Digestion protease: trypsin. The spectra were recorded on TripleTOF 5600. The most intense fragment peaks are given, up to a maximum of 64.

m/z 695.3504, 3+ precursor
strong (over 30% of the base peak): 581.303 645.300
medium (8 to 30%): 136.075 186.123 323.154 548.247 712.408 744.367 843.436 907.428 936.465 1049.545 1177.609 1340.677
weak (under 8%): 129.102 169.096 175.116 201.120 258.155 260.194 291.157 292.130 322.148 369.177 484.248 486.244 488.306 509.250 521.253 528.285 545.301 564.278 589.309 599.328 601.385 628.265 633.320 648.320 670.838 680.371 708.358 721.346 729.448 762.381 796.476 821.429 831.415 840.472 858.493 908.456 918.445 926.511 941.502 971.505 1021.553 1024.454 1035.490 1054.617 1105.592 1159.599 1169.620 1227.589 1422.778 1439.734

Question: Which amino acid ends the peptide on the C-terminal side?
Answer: R, that is, arginine.

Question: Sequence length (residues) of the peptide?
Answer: Peptide length = 17 residues.

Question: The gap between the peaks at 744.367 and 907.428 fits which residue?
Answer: They sit 163.061 apart, and that matches tyrosine (Y) (residue mass 163.063).

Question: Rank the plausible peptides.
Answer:
- SKLSEYLDIQYVPPEM[Oxidation]R (confidence 99%)

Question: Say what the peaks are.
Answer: y_1 (175.116), y_4 (548.247), y_5 (645.300), y_5(2+) (323.154), y_6 (744.367), y_7 (907.428), y_8 (1035.490), b_6 (708.358), b_7 (821.429), b_8 (936.465), b_9 (1049.545), b_10 (1177.609), b_10(2+) (589.309), b_11 (1340.677), b_11(2+) (670.838), b_12 (1439.734), y_2-CH4SO (258.155), y_4-CH4SO (484.248), y_5-CH4SO (581.303), y_5-CH4SO(2+) (291.157), y_6-CH4SO (680.371), y_7-CH4SO (843.436), y_8-H2O(2+) (509.250), b_8-H2O (918.445), b_10-H2O (1159.599), a_9 (1021.553), int. QY (292.130), immonium Y (136.075)

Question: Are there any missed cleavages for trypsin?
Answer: Yes: after K2 (1 in all).